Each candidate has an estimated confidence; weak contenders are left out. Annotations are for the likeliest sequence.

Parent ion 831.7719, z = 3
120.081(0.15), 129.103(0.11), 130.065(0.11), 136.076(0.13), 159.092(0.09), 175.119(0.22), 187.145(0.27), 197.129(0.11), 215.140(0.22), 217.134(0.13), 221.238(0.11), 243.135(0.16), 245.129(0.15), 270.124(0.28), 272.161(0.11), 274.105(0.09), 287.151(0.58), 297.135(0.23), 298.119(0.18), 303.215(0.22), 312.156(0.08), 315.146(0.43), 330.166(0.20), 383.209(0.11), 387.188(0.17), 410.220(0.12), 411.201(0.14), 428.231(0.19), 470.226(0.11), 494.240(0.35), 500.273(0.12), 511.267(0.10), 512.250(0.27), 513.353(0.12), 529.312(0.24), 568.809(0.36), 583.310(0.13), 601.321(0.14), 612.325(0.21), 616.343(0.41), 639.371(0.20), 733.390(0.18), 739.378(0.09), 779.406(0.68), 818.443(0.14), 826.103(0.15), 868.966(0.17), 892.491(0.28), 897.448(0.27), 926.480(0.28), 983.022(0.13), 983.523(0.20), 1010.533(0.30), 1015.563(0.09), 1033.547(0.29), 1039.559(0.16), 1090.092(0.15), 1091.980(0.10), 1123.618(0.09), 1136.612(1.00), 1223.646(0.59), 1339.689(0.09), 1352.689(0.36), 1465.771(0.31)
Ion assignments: 175.119 is y1 | 303.215 is y2 | 529.312 is y4 | 616.343 is y5 | 779.406 is y6 | 892.491 is y7 | 1039.559 is y8 | 1136.612 is y9 | 568.809 is y9++ | 1223.646 is y10 | 612.325 is y10++ | 1352.689 is y11 | 1465.771 is y12 | 733.390 is y12++ | 818.443 is y14++ | 868.966 is y15++ | 926.480 is y16++ | 983.022 is y17++ | 1033.547 is y18++ | 1090.092 is y19++ | 315.146 is b2 | 428.231 is b3 | 297.135 is b2-H2O | 298.119 is b2-NH3 | 410.220 is b3-H2O | 411.201 is b3-NH3 | 511.267 is b4-H2O | 512.250 is b4-NH3 | 739.378 is b6-H2O | 897.448 is b8-H2O | 1010.533 is b9-H2O | 1123.618 is b10-H2O | 1339.689 is b12-H2O | 287.151 is a2 | 826.103 is parent-NH3+++ | 187.145 is internal-IT-CO | 197.129 is internal-IT-H2O | 215.140 is internal-IT | 217.134 is internal-PF-CO | 243.135 is internal-LE | 245.129 is internal-PF | 272.161 is internal-TGI | 274.105 is internal-DTG | 312.156 is internal-TLD-H2O | 330.166 is internal-TLD | 387.188 is internal-LDTG | 120.081 is imm. F | 136.076 is imm. Y | 159.092 is imm. W | 983.523 is y17++ M+1
Peptide: QWITLDTGILESPFIYSPEKR [very high, 99%]
Mods: none
Elemental formula: C116H177N27O34
Matched intensity: 85%
From protein: Rhomboid-related protein 2 (RHBDL2, Q9NX52)
Species: Homo sapiens
Measured neutral mass: 2492.294 Da
Order taken from the database: Q1-W2, G8-I9, P18-E19

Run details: The sample under study is from Homo sapiens. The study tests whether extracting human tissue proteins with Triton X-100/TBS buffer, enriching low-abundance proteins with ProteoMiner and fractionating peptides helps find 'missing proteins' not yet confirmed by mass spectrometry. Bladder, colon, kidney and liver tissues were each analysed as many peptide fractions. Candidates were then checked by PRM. Sample details: material: bladder tissue; method: LC-MS/MS, Q Exactive HF. Digestion enzyme: trypsin. Acquired with HCD fragmentation.